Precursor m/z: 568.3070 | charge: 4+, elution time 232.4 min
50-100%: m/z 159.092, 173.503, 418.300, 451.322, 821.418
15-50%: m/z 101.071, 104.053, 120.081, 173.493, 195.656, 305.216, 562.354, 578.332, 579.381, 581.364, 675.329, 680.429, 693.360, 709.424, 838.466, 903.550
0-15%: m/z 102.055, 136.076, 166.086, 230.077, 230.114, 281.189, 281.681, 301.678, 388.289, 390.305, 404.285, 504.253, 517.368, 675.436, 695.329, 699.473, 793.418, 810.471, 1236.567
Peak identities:
mz,ion
451.32,y1 +K(tmtpro)
579.38,y2 +Q
680.43,y3 +T
418.30,b1 +(tmtpro)-I
578.33,b2 +C(cam)
693.36,b3 +D
821.42,b4 +Q
1236.57,b7 +WDN
562.35,y2-NH3
281.68,y2-NH3++
390.31,a1
793.42,a4
230.08,internal-DN
230.11,internal-TQ
101.07,imm Q
159.09,imm W
305.22,tag ion
Possible peptides: {"(tmtpro)-IC(cam)DQWDNLGALTQK(tmtpro)": 0.99}
Mods: a TMTpro tag on the N-terminus, carbamidomethylation on C2 and a TMTpro tag on K14 | Formula: C87[13C]14H162N22[15N]4O30S | Matched intensity: 57% | Species: Mus musculus | Neutral mass: 2269.199 Da | Stretches of unproven order: W5-N7, L8-L11

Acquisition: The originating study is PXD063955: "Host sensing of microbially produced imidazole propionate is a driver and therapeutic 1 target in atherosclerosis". The sample originates from Mus musculus. Cleaved with trypsin. MS2 spectra: HCD, acquired on Orbitrap Fusion.